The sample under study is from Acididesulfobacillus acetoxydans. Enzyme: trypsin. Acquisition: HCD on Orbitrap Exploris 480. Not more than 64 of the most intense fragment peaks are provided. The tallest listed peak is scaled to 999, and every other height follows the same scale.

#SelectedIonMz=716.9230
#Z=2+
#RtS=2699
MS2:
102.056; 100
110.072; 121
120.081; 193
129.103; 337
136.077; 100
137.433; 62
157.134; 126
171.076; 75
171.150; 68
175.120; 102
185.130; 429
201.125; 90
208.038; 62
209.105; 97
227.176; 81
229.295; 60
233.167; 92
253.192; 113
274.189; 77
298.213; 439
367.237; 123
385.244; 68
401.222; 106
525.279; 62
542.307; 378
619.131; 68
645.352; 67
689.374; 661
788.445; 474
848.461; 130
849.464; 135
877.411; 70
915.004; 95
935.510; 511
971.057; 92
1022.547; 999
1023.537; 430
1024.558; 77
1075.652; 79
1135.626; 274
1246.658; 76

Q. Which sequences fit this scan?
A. IALLSFVFPAQAR (very strong)

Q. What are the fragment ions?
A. imm F = 120.081, a2 = 157.134, y1 = 175.120, b2 = 185.130, internal LS = 201.125, internal LL = 227.176, b3 = 298.213, internal ALLS = 385.244, y5-NH3 = 525.279, y5 = 542.307, y6 = 689.374, y7 = 788.445, y8 = 935.510, y9 = 1022.547, y10 = 1135.626

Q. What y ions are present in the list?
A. y1, y5, y6, y7, y8, y9 and y10.